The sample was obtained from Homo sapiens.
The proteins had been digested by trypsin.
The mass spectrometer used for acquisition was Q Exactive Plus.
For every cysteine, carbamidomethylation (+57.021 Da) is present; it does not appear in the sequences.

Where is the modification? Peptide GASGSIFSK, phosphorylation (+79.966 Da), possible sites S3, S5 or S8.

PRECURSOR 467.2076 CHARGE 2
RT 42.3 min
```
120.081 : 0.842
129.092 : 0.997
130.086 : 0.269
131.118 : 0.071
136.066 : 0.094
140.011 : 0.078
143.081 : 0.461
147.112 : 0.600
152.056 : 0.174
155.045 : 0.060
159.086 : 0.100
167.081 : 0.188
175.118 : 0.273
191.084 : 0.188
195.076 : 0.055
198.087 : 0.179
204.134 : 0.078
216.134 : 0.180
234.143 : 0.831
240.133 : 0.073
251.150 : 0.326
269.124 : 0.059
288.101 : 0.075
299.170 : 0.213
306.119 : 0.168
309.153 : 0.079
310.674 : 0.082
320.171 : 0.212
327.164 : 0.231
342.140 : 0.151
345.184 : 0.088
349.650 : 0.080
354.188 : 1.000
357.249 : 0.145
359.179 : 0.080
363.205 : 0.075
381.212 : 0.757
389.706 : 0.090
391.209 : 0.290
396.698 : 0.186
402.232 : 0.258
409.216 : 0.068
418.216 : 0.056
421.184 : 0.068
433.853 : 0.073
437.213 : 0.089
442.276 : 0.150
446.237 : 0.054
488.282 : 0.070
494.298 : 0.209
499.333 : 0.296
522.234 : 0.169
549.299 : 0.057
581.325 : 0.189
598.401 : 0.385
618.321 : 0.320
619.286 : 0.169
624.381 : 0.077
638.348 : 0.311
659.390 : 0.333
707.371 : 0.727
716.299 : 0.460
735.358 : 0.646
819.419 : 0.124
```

The modification is on S3: GAS(ph)GSIFSK. The fragment evidence, y(5) at 581.325 and y(6) at 638.348, agrees with S3 but not with S5. ion(s): y(2) at 234.143, y(3) at 381.212 and y(6) at 638.348 | fits: S3 | does not fit: S8.

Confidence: 99%
Fragment matches:
F immonium: 120.081
y(1)-NH3: 130.086
y(1): 147.112
b(3)-H3PO4: 198.087
y(2)-H2O: 216.134
y(2): 234.143
y(6)-H2O^2: 310.674
b(5)-H3PO4: 342.140
y(7)-H3PO4^2: 354.188
y(3)-H2O: 363.205
y(3): 381.212
y(8)-H3PO4^2: 389.706
precursor-H3PO4^2: 418.216
y(4): 494.298
y(5): 581.325
y(6): 638.348
y(7)-H3PO4: 707.371